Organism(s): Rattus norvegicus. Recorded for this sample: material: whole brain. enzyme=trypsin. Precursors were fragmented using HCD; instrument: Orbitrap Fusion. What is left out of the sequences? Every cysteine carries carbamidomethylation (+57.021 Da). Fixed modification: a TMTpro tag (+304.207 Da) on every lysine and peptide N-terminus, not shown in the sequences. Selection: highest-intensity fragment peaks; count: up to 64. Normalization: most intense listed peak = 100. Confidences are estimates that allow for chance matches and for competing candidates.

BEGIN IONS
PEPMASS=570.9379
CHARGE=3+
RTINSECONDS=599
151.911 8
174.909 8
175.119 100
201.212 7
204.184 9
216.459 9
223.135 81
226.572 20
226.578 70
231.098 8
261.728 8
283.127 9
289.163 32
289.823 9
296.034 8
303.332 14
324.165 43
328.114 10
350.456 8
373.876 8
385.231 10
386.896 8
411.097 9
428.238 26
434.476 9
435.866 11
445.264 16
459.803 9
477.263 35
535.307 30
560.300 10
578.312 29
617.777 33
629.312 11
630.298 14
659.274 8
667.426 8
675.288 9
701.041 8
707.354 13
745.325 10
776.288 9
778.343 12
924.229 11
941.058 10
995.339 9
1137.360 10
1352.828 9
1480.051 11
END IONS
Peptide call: GDTEQNDSDNRR, 0.99
Modified residues: only the fixed ones
Theoretical neutral mass: 1709.7890 Da
Matched intensity: 49%
Measured neutral mass: 1709.792 Da
Ions assigned: 175.119 y(1); 445.264 y(3); 223.135 y(3)++; 324.165 y(5)++; 617.777 y(10)++; 675.288 y(11)++; 477.263 b(2); 578.312 b(3); 707.354 b(4); 428.238 y(3)-NH3; 629.312 y(5)-H2O; 630.298 y(5)-NH3; 745.325 y(6)-NH3; 231.098 internal TE